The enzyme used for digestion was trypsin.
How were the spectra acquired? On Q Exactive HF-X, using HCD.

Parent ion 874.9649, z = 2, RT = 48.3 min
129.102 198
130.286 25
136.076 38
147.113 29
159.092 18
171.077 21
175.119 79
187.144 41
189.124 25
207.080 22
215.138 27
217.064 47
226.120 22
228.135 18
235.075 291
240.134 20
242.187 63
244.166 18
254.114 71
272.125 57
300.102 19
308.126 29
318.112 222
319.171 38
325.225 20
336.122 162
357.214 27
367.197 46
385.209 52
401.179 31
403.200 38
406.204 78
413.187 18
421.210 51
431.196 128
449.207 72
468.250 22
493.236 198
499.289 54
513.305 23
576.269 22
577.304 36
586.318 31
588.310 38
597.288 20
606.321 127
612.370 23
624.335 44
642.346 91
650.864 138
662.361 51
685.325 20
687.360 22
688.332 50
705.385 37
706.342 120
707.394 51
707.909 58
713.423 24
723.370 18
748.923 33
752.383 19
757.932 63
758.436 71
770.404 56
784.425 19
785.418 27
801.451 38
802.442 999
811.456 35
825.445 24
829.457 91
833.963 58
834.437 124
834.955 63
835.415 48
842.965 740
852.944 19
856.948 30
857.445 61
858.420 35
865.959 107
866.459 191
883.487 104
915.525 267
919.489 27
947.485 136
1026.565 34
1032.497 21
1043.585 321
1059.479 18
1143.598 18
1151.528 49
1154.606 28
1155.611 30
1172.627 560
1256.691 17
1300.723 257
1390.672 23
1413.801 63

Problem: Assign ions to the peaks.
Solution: 175.119 is y1 +R, 319.171 is y3 +GS, 406.204 is y4 +S, 493.236 is y5 +S, 606.321 is y6 +L, 705.385 is y7 +V, 802.442 is y8 +P, 915.525 is y9 +L, 1043.585 is y10 +Q, 1172.627 is y11 +E, 1300.723 is y12 +K, 650.864 is y12 2+, 1413.801 is y13 +L, 757.932 is y14 2+ +T, 801.451 is y15 2+ +S, 235.075 is b2 +M(ox)S, 336.122 is b3 +T, 449.207 is b4 +L, 577.304 is b5 +K, 706.342 is b6 +E, 947.485 is b8 +QL, 1143.598 is b10 +PV, 1256.691 is b11 +L, 588.310 is y6-H2O, 784.425 is y8-H2O, 785.418 is y8-NH3, 1026.565 is y10-NH3, 1154.606 is y11-H2O, 642.346 is y12-NH3 2+, 748.923 is y14-H2O 2+, 171.077 is b2-CH4SO, 217.064 is b2-H2O, 272.125 is b3-CH4SO, 318.112 is b3-H2O, 385.209 is b4-CH4SO, 431.196 is b4-H2O, 513.305 is b5-CH4SO, 688.332 is b6-H2O, 770.404 is b7-CH4SO, 883.487 is b8-CH4SO, 207.080 is a2, 308.126 is a3, 421.210 is a4, 919.489 is a8, 842.965 is parent-CH4SO 2+, 865.959 is parent-H2O 2+, 187.144 is TL-CO internal, 215.138 is TL internal, 242.187 is LK internal, 499.289 is LKEQ internal, 758.436 is y14 2+ 13C, 866.459 is parent-H2O 2+ 13C, 1155.611 is y11-H2O 13C

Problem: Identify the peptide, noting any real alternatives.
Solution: M(ox)STLKEQLPVLSSGSR (0.99)

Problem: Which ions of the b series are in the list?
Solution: b2, b3, b4, b5, b6, b8, b10 and b11.

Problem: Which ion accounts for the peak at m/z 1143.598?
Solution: The peak at m/z 1143.598 is b10: the first 10 residues (MSTLKEQLPV), charge 1+.